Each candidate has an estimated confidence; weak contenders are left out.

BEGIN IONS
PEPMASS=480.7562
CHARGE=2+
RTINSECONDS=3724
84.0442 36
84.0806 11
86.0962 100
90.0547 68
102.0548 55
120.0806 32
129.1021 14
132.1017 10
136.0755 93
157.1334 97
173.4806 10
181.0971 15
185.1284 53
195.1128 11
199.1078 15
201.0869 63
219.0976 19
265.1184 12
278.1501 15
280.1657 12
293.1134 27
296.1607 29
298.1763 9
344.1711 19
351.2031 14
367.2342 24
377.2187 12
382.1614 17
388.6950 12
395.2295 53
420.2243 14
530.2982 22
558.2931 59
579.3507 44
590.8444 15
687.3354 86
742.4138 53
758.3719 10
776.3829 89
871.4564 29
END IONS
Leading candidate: ALPPTVYEA (99%)
Modifications: none
Calculated monoisotopic mass: 959.4964 Da
Error: +1.5 ppm
Bonds covered: 4 of 8
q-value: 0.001
Species: Homo sapiens
Neutral mass: 959.498 Da
Ions assigned: [(84.0442, "Imm-E-18"), (86.0962, "Imm-L/I"), (90.0547, "y(1)"), (102.0548, "Imm-E"), (136.0755, "Imm-Y"), (157.1334, "a(2)"), (181.0971, "internal-PT-18"), (185.1284, "b(2)"), (195.1128, "internal-PP"), (199.1078, "internal-PT"), (201.0869, "y(2)-18"), (219.0976, "y(2)"), (265.1184, "internal-YE-28"), (278.1501, "internal-PPT-18"), (280.1657, "internal-PTV-18"), (293.1134, "internal-YE"), (296.1607, "internal-PPT"), (298.1763, "internal-PTV"), (382.1614, "y(3)"), (395.2295, "internal-PPTV"), (558.2931, "internal-PPTVY"), (579.3507, "b(6)"), (687.3354, "internal-PPTVYE"), (742.4138, "b(7)"), (758.3719, "y(7)-18"), (776.3829, "y(7)"), (871.4564, "b(8)")]

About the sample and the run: Sample source (organism): Homo sapiens. Sample conditions: run type: fraction series; strain: SK-N-MC expressing HLA-A*02:01; material: cells; health: Ewing sarcoma; treatment: interferon gamma; dose: 100 IU/mL; time: 24 h; extract: HLA class I peptides (bb7.2 immunoprecipitation); fraction: 5. The peptides were measured without protease digestion. Acquisition details: instrument Orbitrap Fusion, fragmentation HCD.